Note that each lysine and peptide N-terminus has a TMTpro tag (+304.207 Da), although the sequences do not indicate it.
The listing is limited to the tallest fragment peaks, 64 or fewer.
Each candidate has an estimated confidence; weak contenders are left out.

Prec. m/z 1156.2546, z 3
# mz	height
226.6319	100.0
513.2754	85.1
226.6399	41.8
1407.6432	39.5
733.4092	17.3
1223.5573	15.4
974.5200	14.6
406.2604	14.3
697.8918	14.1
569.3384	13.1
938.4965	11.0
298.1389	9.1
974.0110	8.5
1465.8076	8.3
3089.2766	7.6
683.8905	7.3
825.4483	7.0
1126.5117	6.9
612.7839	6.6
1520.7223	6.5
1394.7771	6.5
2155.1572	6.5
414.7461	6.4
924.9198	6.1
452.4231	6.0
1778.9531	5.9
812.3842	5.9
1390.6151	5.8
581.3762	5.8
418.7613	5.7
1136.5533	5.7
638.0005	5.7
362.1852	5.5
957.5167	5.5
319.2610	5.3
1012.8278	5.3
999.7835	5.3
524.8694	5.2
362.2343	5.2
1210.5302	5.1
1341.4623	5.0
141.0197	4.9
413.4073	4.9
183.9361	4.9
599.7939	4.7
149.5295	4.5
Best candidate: TPSKDQEAPSPEALPSPGQESPDGPSPR, probability 90%
Modifications: only the fixed ones | Monoisotopic mass: 3465.7509 Da | Share of listed intensity explained: 50% | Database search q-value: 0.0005 | Source protein: Striated muscle-specific serine/threonine-protein kinase (Speg, Q62407) | Protein positions: 1984-2011 | Taxon: Mus musculus | Residues whose order the peaks leave open: P2-D5, Q6-E7, P9-S10, P11-E12, P15-S16, G18-E20, S21-D23, G24-R28
Fragment matches: internal EAP (298.1389), b1 (406.2604), y5 (513.2754), b5^2 (569.3384), b7^2 (697.8918), b8^2 (733.4092), y8 (812.3842), b10^2 (825.4483), b12^2 (938.4965), b13^2 (974.0110), b13^2 isotope (974.5200), y11 (1126.5117), y12 (1223.5573), y14-17 (1390.6151), b7 (1394.7771), y14 (1407.6432), b8 (1465.8076), y15 (1520.7223)

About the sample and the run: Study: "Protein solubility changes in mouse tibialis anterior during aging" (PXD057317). The sample under study is from Mus musculus. The study examines age-related changes in protein solubility (the insoluble proteome) in mouse tibialis anterior muscle. Soluble and insoluble tissue fractions from mice of different ages were labelled with 18-plex TMT, pooled, and fractionated before LC-MS/MS. Tissue fractions run on short SDS gels, in-gel trypsin digestion, 18-plex TMT labelling, pooled, basic pH reverse-phase HPLC fractionation, nano C18 LC-MS/MS (90 min) on Orbitrap Exploris 480, data-dependent HCD. Recorded for this sample: material: tibialis anterior muscle; fraction: 54. Enzyme: trypsin. Run on Orbitrap Exploris 480, fragmented with HCD.